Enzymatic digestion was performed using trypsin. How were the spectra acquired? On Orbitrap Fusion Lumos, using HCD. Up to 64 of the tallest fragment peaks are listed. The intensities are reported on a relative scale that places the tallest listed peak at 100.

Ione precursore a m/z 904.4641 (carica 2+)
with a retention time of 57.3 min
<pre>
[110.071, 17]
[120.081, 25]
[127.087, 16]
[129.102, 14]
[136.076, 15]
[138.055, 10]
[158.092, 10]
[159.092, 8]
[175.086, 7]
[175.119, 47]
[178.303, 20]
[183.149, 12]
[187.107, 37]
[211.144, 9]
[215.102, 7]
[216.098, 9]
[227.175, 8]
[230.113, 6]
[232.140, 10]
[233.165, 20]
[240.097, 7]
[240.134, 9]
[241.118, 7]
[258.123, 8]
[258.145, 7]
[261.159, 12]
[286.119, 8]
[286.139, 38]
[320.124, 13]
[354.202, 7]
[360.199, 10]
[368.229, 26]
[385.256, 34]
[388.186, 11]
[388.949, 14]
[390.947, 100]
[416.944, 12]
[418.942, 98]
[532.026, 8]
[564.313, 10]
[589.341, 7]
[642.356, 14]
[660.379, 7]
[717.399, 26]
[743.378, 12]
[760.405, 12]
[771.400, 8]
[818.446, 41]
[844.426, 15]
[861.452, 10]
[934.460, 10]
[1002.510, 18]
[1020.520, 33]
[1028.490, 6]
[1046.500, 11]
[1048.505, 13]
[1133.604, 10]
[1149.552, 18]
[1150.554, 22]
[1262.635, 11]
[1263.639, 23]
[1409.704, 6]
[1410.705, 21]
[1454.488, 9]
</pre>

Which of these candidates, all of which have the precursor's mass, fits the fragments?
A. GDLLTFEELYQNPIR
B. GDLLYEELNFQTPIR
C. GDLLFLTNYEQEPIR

(C)
Matched b and y ions stand at 5 for A, 5 for B and 11 for C.

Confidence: 99%
Peak identities:
m/z 120.081: immonium F
m/z 136.076: immonium Y
m/z 158.092: y1-NH3+
m/z 175.119: y1+
m/z 258.145: a3+
m/z 286.139: b3+
m/z 368.229: y3-NH3+
m/z 385.256: y3+
m/z 642.356: y5+
m/z 771.400: y6+
m/z 818.446: y13++
m/z 934.460: y7+
m/z 1048.505: y8+
m/z 1149.552: y9+
m/z 1150.554: y9+ 13C
m/z 1262.635: y10+
m/z 1409.704: y11+